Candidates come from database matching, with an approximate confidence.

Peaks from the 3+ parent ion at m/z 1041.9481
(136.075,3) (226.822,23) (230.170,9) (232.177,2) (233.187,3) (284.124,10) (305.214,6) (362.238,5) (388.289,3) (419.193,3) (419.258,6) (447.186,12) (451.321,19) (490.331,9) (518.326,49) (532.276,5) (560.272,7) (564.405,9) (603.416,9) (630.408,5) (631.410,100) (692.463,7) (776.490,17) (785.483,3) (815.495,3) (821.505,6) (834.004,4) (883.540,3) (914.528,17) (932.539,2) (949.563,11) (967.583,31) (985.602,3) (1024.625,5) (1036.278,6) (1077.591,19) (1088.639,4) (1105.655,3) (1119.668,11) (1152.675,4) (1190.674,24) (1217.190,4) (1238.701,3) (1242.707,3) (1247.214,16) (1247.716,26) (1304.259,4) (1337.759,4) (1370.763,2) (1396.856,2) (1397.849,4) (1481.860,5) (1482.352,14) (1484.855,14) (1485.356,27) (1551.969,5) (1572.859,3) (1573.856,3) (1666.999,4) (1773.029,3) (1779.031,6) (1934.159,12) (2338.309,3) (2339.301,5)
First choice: (tmtpro)-GGVIPGEYIPAVDK(tmtpro)GIQEQLK(tmtpro) - 99%
Chemical formula: C124[13C]21H238N28[15N]6O40; Calculated mass: 3122.8161 Da; Cleavages seen: 17 of 20; Observed mass: 3122.822 Da; Order taken from the database: P5-G6, P10-A11, G15-I16
Peak assignments: 631.410 (b4), 518.326 (b3), 967.583 (y12²⁺), 1247.716 (y17²⁺+i), 1190.674 (b9), 451.321 (y1), 1077.591 (b8), 776.490 (y8²⁺), 914.528 (b7), 1247.214 (y17²⁺), 1934.159 (y12), 447.186 (internal-PGEY), 1119.668 (y7), 949.563 (y5), 284.124 (internal-PGE), 490.331 (a3), 564.405 (y2), 603.416 (a4), 692.463 (y3), 560.272 (internal-PGEYI), 821.505 (y4), 419.258 (b2), 305.214 (cleaved tag), 1036.278 (parent-NH3³⁺), 1551.969 (y8), 362.238 (b1), 834.004 (y9²⁺), 1666.999 (y9), 883.540 (y10²⁺), 136.075 (imm. Y), 1573.856 (b13+i), 815.495 (internal-PAVDK(tmtpro)), 1238.701 (y17-NH3²⁺), 1572.859 (b13), 1105.655 (y14²⁺), 785.483 (b6), 932.539 (y5-NH3)

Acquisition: Cleavage enzyme: trypsin. Instrument of acquisition: Orbitrap Fusion Lumos.